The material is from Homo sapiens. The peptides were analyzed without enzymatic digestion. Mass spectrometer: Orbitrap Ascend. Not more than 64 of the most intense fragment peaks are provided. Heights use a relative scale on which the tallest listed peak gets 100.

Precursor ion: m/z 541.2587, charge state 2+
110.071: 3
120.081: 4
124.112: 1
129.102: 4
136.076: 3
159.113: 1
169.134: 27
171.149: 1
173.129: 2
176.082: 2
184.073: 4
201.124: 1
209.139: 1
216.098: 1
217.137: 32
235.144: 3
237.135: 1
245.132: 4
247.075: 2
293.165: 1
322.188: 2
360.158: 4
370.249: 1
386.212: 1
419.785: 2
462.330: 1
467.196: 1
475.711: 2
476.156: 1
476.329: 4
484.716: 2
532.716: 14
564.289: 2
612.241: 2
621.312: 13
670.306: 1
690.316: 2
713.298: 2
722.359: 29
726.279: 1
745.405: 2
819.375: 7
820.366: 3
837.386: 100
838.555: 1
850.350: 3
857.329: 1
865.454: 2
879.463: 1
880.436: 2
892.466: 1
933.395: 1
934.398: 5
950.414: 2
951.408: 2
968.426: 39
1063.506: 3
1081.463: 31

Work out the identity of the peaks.
322.188  y2
564.289  y4
621.312  y5
722.359  y6
837.386  y7
968.426  y8
484.716  y8^2+
245.132  b2
360.158  b3
819.375  y7-18
820.366  y7-17
950.414  y8-18
951.408  y8-17
475.711  y8-18^2+
217.137  a2
247.075  internal-MD
120.081  imm(F)

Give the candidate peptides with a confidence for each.
IMDTGNQRF
Match confidence: almost certain, 99%

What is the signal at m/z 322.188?
m/z 322.188 corresponds to y2, i.e. the last 2 residues (RF), charge 1+.

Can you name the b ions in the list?
b2 and b3.